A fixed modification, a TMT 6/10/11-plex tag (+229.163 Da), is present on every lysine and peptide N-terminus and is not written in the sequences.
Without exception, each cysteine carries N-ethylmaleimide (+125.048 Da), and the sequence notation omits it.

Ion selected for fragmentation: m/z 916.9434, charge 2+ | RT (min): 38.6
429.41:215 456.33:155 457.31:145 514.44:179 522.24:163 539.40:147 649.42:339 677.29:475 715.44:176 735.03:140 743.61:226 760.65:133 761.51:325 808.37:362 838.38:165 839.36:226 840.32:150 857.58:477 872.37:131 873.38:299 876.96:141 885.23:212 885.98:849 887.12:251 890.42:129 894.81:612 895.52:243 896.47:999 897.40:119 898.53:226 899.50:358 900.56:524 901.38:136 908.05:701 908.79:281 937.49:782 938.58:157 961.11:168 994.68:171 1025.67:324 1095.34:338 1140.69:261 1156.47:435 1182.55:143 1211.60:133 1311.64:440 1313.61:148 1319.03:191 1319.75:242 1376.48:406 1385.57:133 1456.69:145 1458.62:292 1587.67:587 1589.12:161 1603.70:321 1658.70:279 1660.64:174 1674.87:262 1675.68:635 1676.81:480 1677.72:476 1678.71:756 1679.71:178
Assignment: GGLGYMEGTSEFEAR 99%
Modified residues: only the fixed ones; Error: +5.9 ppm; Taxon: Mus musculus
Matched peaks: 896.47 [y8+]; 937.49 [b7+]; 908.05 [precursor-H2O++]; 1587.67 [b13+]; 677.29 [b5+]; 1311.64 [b11+]; 1156.47 [y10+]; 1376.48 [y12+]; 808.37 [b6+]; 1095.34 [b9+]; 1458.62 [b12+]; 1658.70 [b14+]; 839.36 [y7+]; 522.24 [y4+]; 938.58 [b7+ isotope]; 840.32 [y7+ isotope]; 1182.55 [b10+]; 897.40 [y8+ isotope]

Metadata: The origin of the sample is Mus musculus. Digestion protease: trypsin. MS instrument: LTQ Orbitrap Velos | fragmentation: CID. MS2 resolution: low (0.5 m/z tolerance).